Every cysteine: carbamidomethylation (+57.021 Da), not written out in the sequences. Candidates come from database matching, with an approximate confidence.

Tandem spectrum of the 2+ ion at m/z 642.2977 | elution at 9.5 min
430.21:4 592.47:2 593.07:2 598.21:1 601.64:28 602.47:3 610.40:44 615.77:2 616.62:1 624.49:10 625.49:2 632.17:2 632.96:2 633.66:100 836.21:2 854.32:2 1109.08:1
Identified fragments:
  430.21 y3+ +RVR
  854.32 b7+
  633.66 p-H2O++
Suggested sequence: QYNM(ox)DADRVR (prob. 0.90)
PTMs: oxidation on M4 | Formula: C51H82N18O19S | Calculated mass: 1282.5724 Da | Precursor error: +6.5 ppm | Matched intensity: 51% | Bonds covered: 1 of 9 | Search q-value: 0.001 | Protein match: Trigger factor (tig, A0A2T5ILQ5) | Measured neutral mass: 1282.581 Da | Order not fixed by the main ion series: Q1-D7, R8-R10

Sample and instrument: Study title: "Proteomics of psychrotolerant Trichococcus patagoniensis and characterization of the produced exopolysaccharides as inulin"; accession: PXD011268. Source species: Trichococcus patagoniensis. Conditions of this sample: strain: DSM 18806T; material: cells; treatment: growth at 0 °C; extract: French press lysate, in-gel tryptic digest; fraction: gel slice b. Digestion: trypsin. Peptides were fragmented with CID and the spectra were recorded on LTQ Orbitrap. Fragments were measured at unit resolution, so match them within 0.5 m/z.